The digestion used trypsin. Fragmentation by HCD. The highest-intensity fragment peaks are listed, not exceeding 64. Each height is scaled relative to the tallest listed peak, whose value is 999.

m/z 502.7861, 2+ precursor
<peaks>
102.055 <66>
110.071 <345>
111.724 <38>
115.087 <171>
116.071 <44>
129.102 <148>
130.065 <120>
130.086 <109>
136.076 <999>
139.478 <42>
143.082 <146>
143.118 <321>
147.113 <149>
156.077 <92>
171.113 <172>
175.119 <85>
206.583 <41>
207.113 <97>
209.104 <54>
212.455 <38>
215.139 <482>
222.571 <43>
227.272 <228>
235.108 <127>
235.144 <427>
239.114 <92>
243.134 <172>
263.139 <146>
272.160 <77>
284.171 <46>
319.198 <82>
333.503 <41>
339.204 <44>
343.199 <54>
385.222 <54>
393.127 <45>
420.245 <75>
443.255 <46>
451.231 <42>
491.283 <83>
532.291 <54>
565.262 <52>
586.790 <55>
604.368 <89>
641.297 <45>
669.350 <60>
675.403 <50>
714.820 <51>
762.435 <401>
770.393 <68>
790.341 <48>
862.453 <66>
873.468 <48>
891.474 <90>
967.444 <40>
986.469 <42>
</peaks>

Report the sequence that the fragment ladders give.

Neutral precursor mass: 1003.558 Da, from m/z 502.7861 at charge 2+.

y ions, from the C-terminus, starting at water plus a proton (19.018):
y1 147.113: +128.095 = K
y3 319.198: +172.085 = a gap, perhaps A + T
y4 420.245: +101.047 = T
y5 491.283: +71.038 = A
y6 604.368: +113.085 = L/I
y7 675.403: +71.035 = A
y8 762.435: +87.032 = S
y9 891.474: +129.039 = E
MH+ minus the last y ion: 113.09 = L/I

What the steps support is LESALAT[gap 172.085]K; they leave the rest open. Each L may be isoleucine.

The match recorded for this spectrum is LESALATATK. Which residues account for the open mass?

172.085: AT, 172.085 by calculation
The whole peptide comes to 1003.555 Da, against 1003.558 measured.

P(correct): 99%
Fragment ions: Imm-E = 102.055 | y(1)-H2O+ = 129.102 | y(1)-NH3+ = 130.086 | y(1)+ = 147.113 | a(2)+ = 215.139 | b(2)+ = 243.134 | int SAL = 272.160 | y(3)+ = 319.198 | int SALA = 343.199 | y(4)+ = 420.245 | y(5)+ = 491.283 | y(6)+ = 604.368 | y(7)+ = 675.403 | y(8)+ = 762.435 | y(9)-H2O+ = 873.468 | y(9)+ = 891.474